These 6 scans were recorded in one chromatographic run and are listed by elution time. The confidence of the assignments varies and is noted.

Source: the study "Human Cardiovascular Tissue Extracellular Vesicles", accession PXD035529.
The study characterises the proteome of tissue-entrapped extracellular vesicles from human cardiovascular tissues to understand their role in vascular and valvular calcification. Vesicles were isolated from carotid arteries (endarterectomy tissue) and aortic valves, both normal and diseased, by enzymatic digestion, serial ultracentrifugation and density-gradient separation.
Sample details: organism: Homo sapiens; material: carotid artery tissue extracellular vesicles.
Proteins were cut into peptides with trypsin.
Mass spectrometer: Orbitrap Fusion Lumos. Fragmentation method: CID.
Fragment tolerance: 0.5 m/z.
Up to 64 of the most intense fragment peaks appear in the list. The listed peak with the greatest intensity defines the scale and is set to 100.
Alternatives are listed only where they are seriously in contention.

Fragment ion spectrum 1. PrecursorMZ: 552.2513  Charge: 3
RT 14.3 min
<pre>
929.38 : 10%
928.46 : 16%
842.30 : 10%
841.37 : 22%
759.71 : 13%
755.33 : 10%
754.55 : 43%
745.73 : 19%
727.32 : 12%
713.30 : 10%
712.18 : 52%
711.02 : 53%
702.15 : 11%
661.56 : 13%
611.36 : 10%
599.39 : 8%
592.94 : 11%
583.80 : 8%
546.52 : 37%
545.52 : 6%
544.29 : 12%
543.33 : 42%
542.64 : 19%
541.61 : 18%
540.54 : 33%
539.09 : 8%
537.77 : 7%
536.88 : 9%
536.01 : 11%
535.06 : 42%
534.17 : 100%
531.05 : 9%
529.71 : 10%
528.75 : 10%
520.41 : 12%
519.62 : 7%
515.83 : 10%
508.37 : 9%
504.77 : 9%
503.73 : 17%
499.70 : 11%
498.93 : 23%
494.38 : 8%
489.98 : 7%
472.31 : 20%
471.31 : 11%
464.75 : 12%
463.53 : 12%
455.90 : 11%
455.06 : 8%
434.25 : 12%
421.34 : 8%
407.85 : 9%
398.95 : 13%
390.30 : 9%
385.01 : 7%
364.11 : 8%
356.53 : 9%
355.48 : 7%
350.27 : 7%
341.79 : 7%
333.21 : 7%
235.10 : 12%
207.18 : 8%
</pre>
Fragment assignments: y3 at 333.21, y4 at 434.25, y7 at 841.37, y7(2+) at 421.34, y8 at 928.46, y8(2+) at 464.75, y9(2+) at 528.75, y10(2+) at 592.94, y12(2+) at 711.02, y13(2+) at 754.55, b2 at 235.10, b4 at 471.31, b5 at 599.39, b6 at 727.32, b7(2+) at 407.85, b8(2+) at 472.31, b10(2+) at 611.36, y9-18(2+) at 519.62, y10-18(2+) at 583.80, a2 at 207.18, y11(2+) or b11(2+) at 661.56, prec-18(3+) at 546.52, y7 M+1 at 842.30, y8 M+1 at 929.38
Leading candidate: FSVHQQSEM(+31.99)DTSVK
Reliability: fairly confident, 85%
Close rivals: nothing close
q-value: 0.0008

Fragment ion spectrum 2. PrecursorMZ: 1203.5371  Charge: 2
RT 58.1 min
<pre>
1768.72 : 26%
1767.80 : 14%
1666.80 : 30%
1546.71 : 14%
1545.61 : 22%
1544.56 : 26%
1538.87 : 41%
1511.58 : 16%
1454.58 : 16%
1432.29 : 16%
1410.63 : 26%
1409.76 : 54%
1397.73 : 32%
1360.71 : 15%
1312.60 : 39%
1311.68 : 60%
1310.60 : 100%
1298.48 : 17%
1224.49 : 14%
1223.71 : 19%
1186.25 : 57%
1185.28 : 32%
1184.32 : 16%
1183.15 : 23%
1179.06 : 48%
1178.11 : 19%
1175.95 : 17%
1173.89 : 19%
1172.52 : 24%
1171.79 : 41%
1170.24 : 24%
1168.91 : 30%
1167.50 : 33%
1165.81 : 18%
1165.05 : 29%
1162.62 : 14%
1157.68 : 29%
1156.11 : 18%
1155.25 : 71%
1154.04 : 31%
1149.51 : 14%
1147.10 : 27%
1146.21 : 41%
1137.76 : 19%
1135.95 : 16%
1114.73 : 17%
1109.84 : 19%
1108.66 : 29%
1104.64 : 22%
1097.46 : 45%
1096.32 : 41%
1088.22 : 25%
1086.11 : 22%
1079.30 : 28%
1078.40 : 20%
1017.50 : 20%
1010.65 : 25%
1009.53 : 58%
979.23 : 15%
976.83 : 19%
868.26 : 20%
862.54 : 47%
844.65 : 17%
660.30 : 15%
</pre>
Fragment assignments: y6 at 660.30, y8 at 862.54, y9 at 1009.53, y10 at 1108.66, y11 at 1223.71, y12 at 1310.60, y13 at 1409.76, y14 at 1538.87, y15 at 1666.80, y16 at 1767.80, b7 at 868.26, b9 at 1096.32, b11 at 1298.48, b12 at 1397.73, b13 at 1544.56, b9-18 at 1078.40, b9-17 at 1079.30, y9 M+1 at 1010.65, y10 M+1 at 1109.84, y12 M+1 at 1311.68, y13 M+1 at 1410.63, b13 M+1 at 1545.61
Leading candidate: M(+31.99)QEAM(+15.99)TQEVSDVFSDTTTPIK
Reliability: fairly confident, 85%
Close rivals: nothing close
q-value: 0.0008

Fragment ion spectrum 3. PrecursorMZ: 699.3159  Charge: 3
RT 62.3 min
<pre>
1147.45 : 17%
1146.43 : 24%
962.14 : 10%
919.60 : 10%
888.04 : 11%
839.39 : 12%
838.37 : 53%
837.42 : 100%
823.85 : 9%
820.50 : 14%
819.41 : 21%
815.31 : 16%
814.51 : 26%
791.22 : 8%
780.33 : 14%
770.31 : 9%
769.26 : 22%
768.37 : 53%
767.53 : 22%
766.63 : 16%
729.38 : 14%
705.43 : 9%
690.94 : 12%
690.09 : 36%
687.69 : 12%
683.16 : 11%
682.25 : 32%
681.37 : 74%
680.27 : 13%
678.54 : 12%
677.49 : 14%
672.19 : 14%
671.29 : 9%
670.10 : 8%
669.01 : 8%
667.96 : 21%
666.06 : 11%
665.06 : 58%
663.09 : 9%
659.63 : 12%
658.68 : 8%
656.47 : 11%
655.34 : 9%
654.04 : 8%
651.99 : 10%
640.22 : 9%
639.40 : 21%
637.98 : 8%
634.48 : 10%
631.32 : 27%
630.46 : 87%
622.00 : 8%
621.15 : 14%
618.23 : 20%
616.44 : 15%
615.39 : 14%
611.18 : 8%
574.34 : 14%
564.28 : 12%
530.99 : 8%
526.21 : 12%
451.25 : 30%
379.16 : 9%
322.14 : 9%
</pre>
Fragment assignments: y2 at 322.14, y3 at 451.25, y4 at 564.28, y6 at 780.33, y7 at 837.42, y11(2+) at 665.06, y12(2+) at 729.38, b4 at 526.21, b5 at 639.40, b6 at 768.37, b9 at 1146.43, b10(2+) at 630.46, b14(2+) at 823.85, b15(2+) at 888.04, y7-18 at 819.41, y9-18(2+) at 530.99, b14-18(2+) at 814.51, a5 at 611.18, b5 M+1 at 640.22, b6 M+1 at 769.26, y7-18 M+1 at 820.50, y7 M+1 at 838.37, b9 M+1 at 1147.45
Leading candidate: M(+15.99)SQYLESM(+31.99)QIGDTIEFR
Reliability: fairly confident, 85%
Close rivals: nothing close
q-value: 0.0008

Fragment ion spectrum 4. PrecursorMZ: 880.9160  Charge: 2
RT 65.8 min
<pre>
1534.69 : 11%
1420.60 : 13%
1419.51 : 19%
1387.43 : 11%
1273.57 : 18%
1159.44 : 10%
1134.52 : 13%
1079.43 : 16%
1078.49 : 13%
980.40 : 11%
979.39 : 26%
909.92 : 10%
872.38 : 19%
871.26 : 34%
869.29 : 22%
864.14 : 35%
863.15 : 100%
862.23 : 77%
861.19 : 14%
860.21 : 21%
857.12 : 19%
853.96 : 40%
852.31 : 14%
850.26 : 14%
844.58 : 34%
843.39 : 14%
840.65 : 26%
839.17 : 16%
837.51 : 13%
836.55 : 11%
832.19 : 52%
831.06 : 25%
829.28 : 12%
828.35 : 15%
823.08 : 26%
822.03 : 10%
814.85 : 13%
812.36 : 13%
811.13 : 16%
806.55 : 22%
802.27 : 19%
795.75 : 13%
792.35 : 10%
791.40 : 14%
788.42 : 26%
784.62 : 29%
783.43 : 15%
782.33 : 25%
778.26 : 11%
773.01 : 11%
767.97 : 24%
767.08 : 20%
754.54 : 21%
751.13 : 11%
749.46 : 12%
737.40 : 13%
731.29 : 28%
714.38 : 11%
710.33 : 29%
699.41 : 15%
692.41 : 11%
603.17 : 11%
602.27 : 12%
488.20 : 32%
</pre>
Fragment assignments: y4 at 488.20, y5 at 602.27, y6 at 731.29, y7 at 832.19, y8 at 979.39, y9 at 1078.49, y12 at 1419.51, y12(2+) at 710.33, y13 at 1534.69, y13(2+) at 767.97, b7 at 782.33, b10 at 1159.44, b11 at 1273.57, b7 M+1 at 783.43, y8 M+1 at 980.40, y12 M+1 at 1420.60
Leading candidate: LLDPEDVFTENPDEK
Reliability: confident, 99%
Close rivals: nothing close
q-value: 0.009

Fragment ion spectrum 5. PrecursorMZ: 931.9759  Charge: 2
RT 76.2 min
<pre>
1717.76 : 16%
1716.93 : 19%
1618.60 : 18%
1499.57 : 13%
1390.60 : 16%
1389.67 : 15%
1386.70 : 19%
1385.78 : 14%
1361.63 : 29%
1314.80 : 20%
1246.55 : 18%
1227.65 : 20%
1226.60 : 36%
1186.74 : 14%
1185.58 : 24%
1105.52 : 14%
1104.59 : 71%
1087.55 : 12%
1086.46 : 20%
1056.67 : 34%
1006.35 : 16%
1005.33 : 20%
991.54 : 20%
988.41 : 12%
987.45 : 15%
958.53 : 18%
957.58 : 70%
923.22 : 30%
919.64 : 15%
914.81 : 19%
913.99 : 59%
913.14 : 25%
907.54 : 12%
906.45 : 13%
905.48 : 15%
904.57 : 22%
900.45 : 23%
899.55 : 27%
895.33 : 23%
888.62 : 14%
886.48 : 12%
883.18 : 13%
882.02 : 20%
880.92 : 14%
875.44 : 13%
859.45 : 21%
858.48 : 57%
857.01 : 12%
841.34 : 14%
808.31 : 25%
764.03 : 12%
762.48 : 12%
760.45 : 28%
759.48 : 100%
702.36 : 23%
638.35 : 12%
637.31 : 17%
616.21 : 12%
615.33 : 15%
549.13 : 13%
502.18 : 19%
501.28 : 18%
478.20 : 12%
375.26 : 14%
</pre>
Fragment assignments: y3 at 375.26, y6 at 702.36, y7 at 759.48, y8 at 858.48, y9 at 957.58, y10 at 1056.67, y11 at 1185.58, y12 at 1314.80, y13 at 1385.78, b4 at 478.20, b5 at 549.13, b9 at 1005.33, b10 at 1104.59, b13 at 1389.67, b16 at 1716.93, b9-18 at 987.45, b10-18 at 1086.46, prec-18(2+) at 923.22, y7 M+1 at 760.45, y8 M+1 at 859.45, y9 M+1 at 958.53, b9 M+1 at 1006.35, b10 M+1 at 1105.52, y11 M+1 at 1186.74, b13 M+1 at 1390.60, b16 M+1 at 1717.76
Leading candidate: M(+31.99)SINAEEVVVGDLVEVK
Reliability: fairly confident, 85%
Close rivals: nothing close
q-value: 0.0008

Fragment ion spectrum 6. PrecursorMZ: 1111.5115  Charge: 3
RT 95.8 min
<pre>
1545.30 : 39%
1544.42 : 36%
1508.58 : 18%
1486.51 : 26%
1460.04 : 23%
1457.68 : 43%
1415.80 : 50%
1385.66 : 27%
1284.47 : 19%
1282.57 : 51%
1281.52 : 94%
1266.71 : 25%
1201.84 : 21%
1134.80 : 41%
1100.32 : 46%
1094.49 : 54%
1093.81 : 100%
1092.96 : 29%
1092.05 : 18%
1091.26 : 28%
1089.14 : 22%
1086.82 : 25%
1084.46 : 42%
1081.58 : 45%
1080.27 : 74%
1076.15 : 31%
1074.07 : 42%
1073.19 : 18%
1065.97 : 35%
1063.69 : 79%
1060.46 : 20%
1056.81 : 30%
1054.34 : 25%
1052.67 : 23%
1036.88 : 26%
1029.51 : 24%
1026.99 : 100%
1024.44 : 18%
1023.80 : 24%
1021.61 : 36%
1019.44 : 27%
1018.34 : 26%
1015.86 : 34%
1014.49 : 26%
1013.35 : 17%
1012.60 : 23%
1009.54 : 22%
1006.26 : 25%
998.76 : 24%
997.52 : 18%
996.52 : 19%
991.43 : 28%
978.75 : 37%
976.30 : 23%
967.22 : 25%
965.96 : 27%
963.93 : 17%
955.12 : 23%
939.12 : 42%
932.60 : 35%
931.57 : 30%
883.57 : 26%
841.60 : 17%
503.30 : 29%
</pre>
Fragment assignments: y5 at 503.30, y8 at 931.57, y9 at 1094.49, y11 at 1385.66, y18(2+) at 1026.99, y19(2+) at 1100.32, b13 at 1281.52, b19(2+) at 939.12, b23(2+) at 1201.84, b26(2+) at 1415.80, b29(2+) at 1544.42, y19-18(2+) at 1091.26, b13 M+1 at 1282.57
Leading candidate: LSGGDDDAAGQFFPEAAQVAYQM(+31.99)WELSAVAR
Reliability: doubtful, 35%
Close rivals: nothing close